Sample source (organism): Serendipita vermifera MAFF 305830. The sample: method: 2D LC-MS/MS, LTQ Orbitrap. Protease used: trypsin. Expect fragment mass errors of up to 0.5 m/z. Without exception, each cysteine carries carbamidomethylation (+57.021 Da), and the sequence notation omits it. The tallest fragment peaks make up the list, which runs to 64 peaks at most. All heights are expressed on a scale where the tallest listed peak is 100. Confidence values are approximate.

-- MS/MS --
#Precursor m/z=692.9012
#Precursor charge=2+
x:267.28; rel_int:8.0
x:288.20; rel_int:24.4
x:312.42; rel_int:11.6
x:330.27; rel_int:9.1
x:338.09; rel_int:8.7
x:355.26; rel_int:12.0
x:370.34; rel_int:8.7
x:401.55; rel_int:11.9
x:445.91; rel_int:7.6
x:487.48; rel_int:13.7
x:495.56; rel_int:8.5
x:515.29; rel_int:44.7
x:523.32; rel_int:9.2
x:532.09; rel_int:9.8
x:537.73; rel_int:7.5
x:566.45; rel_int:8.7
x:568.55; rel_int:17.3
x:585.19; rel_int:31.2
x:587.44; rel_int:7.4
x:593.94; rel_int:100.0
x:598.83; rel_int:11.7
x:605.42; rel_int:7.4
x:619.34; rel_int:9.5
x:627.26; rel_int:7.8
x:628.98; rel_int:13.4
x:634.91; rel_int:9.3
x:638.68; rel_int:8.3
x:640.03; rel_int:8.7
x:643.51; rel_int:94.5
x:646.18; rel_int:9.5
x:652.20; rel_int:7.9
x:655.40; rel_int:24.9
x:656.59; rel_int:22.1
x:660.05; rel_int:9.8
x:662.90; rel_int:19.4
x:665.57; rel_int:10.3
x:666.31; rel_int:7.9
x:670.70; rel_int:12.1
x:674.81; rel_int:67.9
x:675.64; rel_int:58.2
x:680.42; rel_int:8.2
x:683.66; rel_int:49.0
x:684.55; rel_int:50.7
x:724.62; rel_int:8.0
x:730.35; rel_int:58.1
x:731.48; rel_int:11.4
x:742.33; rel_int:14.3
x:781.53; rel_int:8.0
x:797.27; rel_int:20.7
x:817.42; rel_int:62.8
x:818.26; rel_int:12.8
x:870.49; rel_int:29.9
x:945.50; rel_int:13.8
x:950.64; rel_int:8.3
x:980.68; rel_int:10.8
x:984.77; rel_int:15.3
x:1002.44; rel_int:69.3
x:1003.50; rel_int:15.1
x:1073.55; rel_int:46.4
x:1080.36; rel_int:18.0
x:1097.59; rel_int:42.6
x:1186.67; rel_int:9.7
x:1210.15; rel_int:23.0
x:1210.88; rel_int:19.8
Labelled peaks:
| m/z | ion |
|---|---|
| 288.20 | y(2) |
| 515.29 | y(4) |
| 730.35 | y(7) |
| 817.42 | y(8) |
| 945.50 | y(9) |
| 1002.44 | y(10) |
| 1073.55 | y(11) |
| 537.73 | y(11)++ |
| 1186.67 | y(12) |
| 593.94 | y(12)++ |
| 655.40 | b(7) |
| 742.33 | b(8) |
| 870.49 | b(10) |
| 1097.59 | b(12) |
| 355.26 | a(4) |
| 627.26 | a(7) |
| 643.51 | y(6) or y(13)++ |
| 683.66 | p-H2O++ |
| 731.48 | y(7) isotope |
| 818.26 | y(8) isotope |
| 1003.50 | y(10) isotope |
Shortlist:
1. VVLAGQSSGANIIR (prob. 99%)
Formula: C59H105N19O19
Precursor error: +3.2 ppm
Explained intensity: 53%
Backbone bonds with an ion: 9 of 13
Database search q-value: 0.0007
Protein's organism: Serendipita vermifera
Measured neutral mass: 1383.788 Da